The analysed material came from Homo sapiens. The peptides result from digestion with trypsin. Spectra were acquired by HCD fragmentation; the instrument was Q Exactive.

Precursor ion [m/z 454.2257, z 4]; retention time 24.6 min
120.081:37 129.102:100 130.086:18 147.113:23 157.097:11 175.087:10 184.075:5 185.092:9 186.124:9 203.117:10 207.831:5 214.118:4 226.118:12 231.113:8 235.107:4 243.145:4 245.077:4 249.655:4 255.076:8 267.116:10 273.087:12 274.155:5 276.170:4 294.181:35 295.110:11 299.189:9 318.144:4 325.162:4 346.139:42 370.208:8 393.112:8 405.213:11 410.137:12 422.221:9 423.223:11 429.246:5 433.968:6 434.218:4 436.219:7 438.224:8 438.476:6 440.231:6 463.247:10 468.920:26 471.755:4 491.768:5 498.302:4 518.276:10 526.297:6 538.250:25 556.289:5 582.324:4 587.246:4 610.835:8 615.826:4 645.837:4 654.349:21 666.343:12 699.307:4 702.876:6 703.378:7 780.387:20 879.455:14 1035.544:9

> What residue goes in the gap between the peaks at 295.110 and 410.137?
The peaks are 115.027 apart, matching aspartate (D) with residue mass 115.027.

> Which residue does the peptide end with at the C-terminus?
Lysine [K].

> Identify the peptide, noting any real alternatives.
M[+15.9949]FDPSGKGVVNKDEFK
Match confidence: very high

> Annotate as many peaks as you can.
m/z 129.102: y1-18
m/z 346.139: b3-64
m/z 120.081: immonium F
m/z 294.181: y2
m/z 468.920: y13^3+
m/z 538.250: y4
m/z 147.113: y1
m/z 654.349: y12^2+
m/z 780.387: y6
m/z 130.086: y1-17
m/z 879.455: y7
m/z 410.137: b3
m/z 666.343: y5
m/z 295.110: b2
m/z 405.213: y3-18
m/z 157.097: int GV
m/z 423.223: y3
m/z 267.116: a2
m/z 518.276: y9^2+
m/z 186.124: int GK
m/z 185.092: int PS
m/z 1035.544: y9
m/z 610.835: y11^2+
m/z 231.113: b2-64
m/z 438.224: prec-64^4+
m/z 370.208: int PSGK
m/z 703.378: y13^2+ isotope
m/z 702.876: y13^2+
m/z 526.297: int PSGKGV
m/z 440.231: y7^2+
m/z 438.476: prec-64^4+ isotope
m/z 556.289: y15^3+
m/z 245.077: int DE
m/z 587.246: b6-64
m/z 276.170: y2-18
m/z 243.145: int NK
m/z 325.162: y5-17^2+
m/z 645.837: y12-17^2+
m/z 582.324: y10^2+
m/z 214.118: int VN